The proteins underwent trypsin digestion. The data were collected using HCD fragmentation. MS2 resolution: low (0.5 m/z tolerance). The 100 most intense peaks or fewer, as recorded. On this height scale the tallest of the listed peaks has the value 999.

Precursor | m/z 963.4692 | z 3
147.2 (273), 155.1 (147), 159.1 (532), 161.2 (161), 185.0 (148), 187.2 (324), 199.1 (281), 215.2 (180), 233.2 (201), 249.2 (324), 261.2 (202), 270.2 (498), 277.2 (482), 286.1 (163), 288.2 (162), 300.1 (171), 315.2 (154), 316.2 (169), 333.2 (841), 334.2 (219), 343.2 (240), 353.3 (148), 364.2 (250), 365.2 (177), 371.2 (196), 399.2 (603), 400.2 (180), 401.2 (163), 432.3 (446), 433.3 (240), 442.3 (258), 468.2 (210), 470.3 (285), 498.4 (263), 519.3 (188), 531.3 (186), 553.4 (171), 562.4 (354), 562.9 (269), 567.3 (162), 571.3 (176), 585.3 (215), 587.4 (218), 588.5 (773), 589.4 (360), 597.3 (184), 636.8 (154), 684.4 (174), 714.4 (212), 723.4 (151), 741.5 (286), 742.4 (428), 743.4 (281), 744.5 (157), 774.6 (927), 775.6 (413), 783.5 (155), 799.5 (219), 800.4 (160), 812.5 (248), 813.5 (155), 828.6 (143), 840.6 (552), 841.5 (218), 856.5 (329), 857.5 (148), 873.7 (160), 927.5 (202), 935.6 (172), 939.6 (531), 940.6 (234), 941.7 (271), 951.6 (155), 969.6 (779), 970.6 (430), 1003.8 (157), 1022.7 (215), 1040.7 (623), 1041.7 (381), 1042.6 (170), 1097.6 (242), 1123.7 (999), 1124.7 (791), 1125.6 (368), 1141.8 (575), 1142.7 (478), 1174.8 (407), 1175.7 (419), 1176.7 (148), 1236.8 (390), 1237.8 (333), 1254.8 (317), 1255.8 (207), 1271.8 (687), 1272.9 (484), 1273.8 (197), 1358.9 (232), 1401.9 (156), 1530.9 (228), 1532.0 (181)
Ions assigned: 147.2 (y1+ +K), 333.2 (y2+ +W), 432.3 (y3+ +V), 588.5 (y5+ +GV), 774.6 (y6+ +W), 873.7 (y7+ +V), 1174.8 (y10+ +GDE), 1271.8 (y11+ +P), 1358.9 (y12+ +S), 742.4 (b6+), 799.5 (b7+ +G), 856.5 (b8+ +G), 969.6 (b9+ +I), 1040.7 (b10+ +A), 1141.8 (b11+ +T), 1254.8 (b12+ +I), 1401.9 (b13+ +F), 1530.9 (b14+ +E), 587.4 (b5-H2O+), 951.6 (b9-H2O+), 1022.7 (b10-H2O+), 1123.7 (b11-H2O+), 161.2 (a2+), 159.1 (imm. W), 589.4 (y5+ 13C), 775.6 (y6+ 13C), 857.5 (b8+ 13C), 970.6 (b9+ 13C), 1041.7 (b10+ 13C), 1124.7 (b11-H2O+ 13C), 1255.8 (b12+ 13C), 1272.9 (y11+ 13C), 1532.0 (b14+ 13C)
Peptide: TSETWHGGIATIFESPGDEVWGVVWK 99%
Modified residues: none
Theoretical neutral mass: 2887.3817 Da
Mass error: +1.4 ppm
Matched intensity: 46%
Cleavages seen: 17 of 25
Order not fixed by the main ion series: T1-H6, G17-E19, G22-V23